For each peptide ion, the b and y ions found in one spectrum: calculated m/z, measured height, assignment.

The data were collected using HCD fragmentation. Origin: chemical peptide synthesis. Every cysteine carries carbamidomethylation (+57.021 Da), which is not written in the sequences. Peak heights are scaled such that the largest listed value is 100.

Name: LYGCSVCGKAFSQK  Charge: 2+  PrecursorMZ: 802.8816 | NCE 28
147.113,"14.8" (y1);
275.171,"7.9" (y2);
277.155,"21.9" (b2);
334.176,"11.9" (b3);
362.203,"27.7" (y3);
494.207,"6.7" (b4);
509.272,"17.6" (y4);
512.766,"1.9" (y9^2+);
556.282,"2.3" (y10^2+);
580.309,"23.1" (y5);
636.297,"21.0" (y11^2+);
664.808,"100.0" (y12^2+);
665.800,"33.0" (b12^2+);
680.307,"6.0" (b6);
708.404,"5.9" (y6);
729.829,"2.9" (b13^2+);
746.340,"54.8" (y13^2+);
765.425,"28.5" (y7);
925.456,"52.7" (y8);
1024.524,"18.2" (y9);
1096.491,"8.3" (b10);
1111.556,"32.9" (y10);
1243.560,"11.0" (b11);
1271.587,"5.9" (y11);
1328.609,"38.9" (y12);
1330.592,"14.7" (b12);
1458.650,"5.0" (b13)

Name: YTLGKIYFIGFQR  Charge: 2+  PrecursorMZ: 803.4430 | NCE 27
175.119,"8.9" (y1);
265.118,"19.4" (b2);
303.178,"3.7" (y2);
378.202,"3.0" (b3);
435.224,"10.3" (b4);
450.246,"5.5" (y3);
507.267,"27.4" (y4);
563.319,"18.3" (b5);
586.335,"11.5" (y9^2+);
614.846,"24.3" (y10^2+);
620.352,"18.4" (y5);
671.388,"34.9" (y11^2+);
676.403,"39.4" (b6);
721.911,"25.8" (y12^2+);
767.420,"33.8" (y6);
839.466,"11.0" (b7);
930.483,"100.0" (y7);
986.535,"6.8" (b8);
1043.567,"85.4" (y8);
1099.619,"8.7" (b9);
1171.662,"13.7" (y9);
1228.684,"31.9" (y10);
1341.768,"11.3" (y11)

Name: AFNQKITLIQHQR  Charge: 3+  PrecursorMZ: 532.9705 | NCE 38
175.119,"100.0" (y1);
219.113,"39.0" (b2);
220.622,"9.7" (y3^2+);
303.178,"32.4" (y2);
333.156,"12.1" (b3);
341.193,"11.8" (y5^2+);
440.236,"64.9" (y3);
448.259,"7.1" (y7^2+);
461.214,"6.5" (b4);
568.295,"76.4" (y4);
568.849,"12.4" (y9^2+);
681.379,"49.4" (y5);
702.393,"8.2" (b6);
794.463,"18.1" (y6);
803.441,"11.3" (b7);
895.511,"53.6" (y7);
916.525,"7.5" (b8);
1008.595,"33.8" (y8);
1136.690,"8.6" (y9)

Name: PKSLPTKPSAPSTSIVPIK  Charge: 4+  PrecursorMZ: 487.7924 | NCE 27
147.113,"24.4" (y1);
157.097,"2.6" (b3^2+);
179.128,"3.7" (y3^2+);
226.155,"18.5" (b2);
228.663,"6.6" (y4^2+);
260.197,"6.3" (y2);
285.205,"3.4" (y5^2+);
313.187,"3.4" (b3);
328.721,"7.9" (y6^2+);
357.250,"100.0" (y3);
368.885,"10.0" (b11^3+);
376.737,"9.2" (b7^2+);
379.245,"7.0" (y7^2+);
397.896,"4.7" (b12^3+);
426.271,"20.5" (b4);
456.318,"70.4" (y4);
471.287,"10.0" (y9^2+);
504.298,"85.3" (b10^2+);
552.824,"3.9" (b11^2+);
569.402,"38.3" (y5);
596.340,"24.6" (b12^2+);
624.372,"11.3" (b6);
646.864,"14.0" (b13^2+);
656.434,"56.1" (y6);
690.380,"20.1" (b14^2+);
746.922,"6.7" (b15^2+);
752.466,"6.3" (b7);
757.482,"17.9" (y7);
844.514,"9.2" (y8);
1007.588,"2.6" (b10)

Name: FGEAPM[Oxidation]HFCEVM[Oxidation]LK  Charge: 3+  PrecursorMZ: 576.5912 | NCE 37
147.113,"38.5" (y1);
205.097,"100.0" (b2);
260.197,"38.5" (y2);
334.140,"32.0" (b3);
405.177,"5.6" (b4);
407.232,"28.0" (y3);
502.230,"1.1" (b5);
506.301,"16.4" (y4);
540.254,"45.1" (y8^2+);
611.736,"1.1" (b10^2+);
613.772,"9.5" (y9^2+);
635.343,"8.7" (y5);
661.271,"2.4" (b11^2+);
662.298,"28.9" (y10^2+);
697.817,"7.0" (y11^2+);
762.338,"0.8" (y12^2+);
786.324,"3.7" (b7);
790.849,"4.2" (y13^2+);
791.330,"2.4" (b13^2+);
795.374,"25.6" (y6);
933.392,"2.2" (b8);
942.442,"33.0" (y7);
1079.501,"23.7" (y8);
1226.537,"1.8" (y9);
1323.589,"1.5" (y10)